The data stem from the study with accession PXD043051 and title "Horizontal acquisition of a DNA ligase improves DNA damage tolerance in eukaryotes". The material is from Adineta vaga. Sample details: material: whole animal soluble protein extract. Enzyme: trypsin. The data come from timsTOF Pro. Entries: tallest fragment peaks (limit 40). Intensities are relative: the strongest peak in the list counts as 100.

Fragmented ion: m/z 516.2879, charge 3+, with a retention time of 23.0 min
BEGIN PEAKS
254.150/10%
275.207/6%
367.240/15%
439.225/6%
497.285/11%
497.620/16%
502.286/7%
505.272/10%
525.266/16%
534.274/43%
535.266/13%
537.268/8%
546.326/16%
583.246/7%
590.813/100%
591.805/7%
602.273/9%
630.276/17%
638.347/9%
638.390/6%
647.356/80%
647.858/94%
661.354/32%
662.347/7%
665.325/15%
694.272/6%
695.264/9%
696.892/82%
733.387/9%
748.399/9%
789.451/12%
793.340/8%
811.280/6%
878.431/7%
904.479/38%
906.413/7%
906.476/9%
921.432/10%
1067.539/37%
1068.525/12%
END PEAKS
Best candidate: GPVIIYDKDN(+0.98)GVKK
How sure: 85%
Elemental formula: C70H115N17O22 | Calculated mass: 1545.8403 Da | Matched intensity: 75% | Observed mass: 1545.842 Da | Order taken from the database: N10-V12
Peaks accounted for:
254.150  b3
275.207  y2
367.240  b4
497.285  y13+++
497.620  y13+++ isotope
525.266  y9-H2O++
534.274  y9++
546.326  y5
590.813  y10++
638.347  y11-H2O++
647.356  y11++
647.858  y11++ isotope
661.354  y6
696.892  y12++
789.451  y7
904.479  y8
1067.539  y9